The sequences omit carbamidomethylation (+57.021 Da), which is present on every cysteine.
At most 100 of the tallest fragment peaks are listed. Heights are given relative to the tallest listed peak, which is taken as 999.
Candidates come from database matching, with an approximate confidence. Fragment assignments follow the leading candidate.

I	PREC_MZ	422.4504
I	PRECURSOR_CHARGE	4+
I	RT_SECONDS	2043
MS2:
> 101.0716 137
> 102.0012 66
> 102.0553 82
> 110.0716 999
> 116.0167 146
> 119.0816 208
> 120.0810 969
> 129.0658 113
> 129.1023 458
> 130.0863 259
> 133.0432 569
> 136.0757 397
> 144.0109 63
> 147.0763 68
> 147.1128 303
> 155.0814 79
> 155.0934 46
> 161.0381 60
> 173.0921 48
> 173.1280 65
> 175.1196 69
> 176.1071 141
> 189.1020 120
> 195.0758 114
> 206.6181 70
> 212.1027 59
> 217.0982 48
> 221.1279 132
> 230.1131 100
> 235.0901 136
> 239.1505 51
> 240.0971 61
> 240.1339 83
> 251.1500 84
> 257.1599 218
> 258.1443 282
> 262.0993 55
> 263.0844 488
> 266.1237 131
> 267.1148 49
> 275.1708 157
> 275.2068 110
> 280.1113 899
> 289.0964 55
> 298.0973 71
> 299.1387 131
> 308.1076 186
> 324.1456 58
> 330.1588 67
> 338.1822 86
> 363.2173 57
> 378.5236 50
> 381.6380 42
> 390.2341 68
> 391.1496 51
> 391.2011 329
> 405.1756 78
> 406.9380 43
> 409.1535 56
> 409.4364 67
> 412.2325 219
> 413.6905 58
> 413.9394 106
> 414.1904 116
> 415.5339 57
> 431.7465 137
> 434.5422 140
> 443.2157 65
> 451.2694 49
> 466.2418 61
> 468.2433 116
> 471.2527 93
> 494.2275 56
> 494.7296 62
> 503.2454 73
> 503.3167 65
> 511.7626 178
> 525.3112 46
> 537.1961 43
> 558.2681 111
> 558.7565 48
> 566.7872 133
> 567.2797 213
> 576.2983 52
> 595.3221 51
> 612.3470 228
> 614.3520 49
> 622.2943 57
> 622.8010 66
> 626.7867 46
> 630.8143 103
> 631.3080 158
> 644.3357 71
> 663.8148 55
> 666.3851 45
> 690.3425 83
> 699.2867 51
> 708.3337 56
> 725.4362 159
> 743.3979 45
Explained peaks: Q immonium 101.0716; H immonium 110.0716; F immonium 120.0810; y1-H2O 129.1023; y1-NH3 130.0863; a1 133.0432; y1 147.1128; y3²⁺ 206.6181; internal-TQ-H2O 212.1027; internal-TQ 230.1131; internal-HL 251.1500; y2-H2O 257.1599; y2-NH3 258.1443; internal-HQ 266.1237; y2 275.1708; a2 280.1113; internal-QC 289.0964; internal-CH 298.0973; b2 308.1076; internal-HLS 338.1822; y6²⁺ 363.2173; b3-H2O 391.1496; b3 409.1535; y3 412.2325; y7²⁺ 431.7465; internal-SIHQ 466.2418; y8-NH3²⁺ 503.2454; y8²⁺ 511.7626; y4 525.3112; y9-H2O²⁺ 566.7872; y9-NH3²⁺ 567.2797; y5-NH3 595.3221; y5 612.3470; y10-H2O²⁺ 630.8143; y10-NH3²⁺ 631.3080; y11²⁺ 690.3425; y6 725.4362
Proposed sequence: CFTQQCHLSIHQK
Certainty: confident
Runners-up: none
Modifications: only the fixed ones
Theoretical neutral mass: 1685.7766 Da
Precursor error: -2.4 ppm
Bond coverage: 10 of 12
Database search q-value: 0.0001
Precursor neutral mass: 1685.772 Da
Apparently also in the isolation window: EAIEGTYIDKK/3 at m/z 422.89, with y2 275.2068; y3 390.2341; b4 443.2157; y4 503.3167; y5 666.3851

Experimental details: The sample was sourced from Mus musculus. Sample details: strain: E14 mouse embryonic stem cells; material: cell lysate; genotype: stable expression of human PADI4; extract: cyclic peptide pull-down. The protease here was trypsin. Note that the data were acquired on Q Exactive with HCD fragmentation.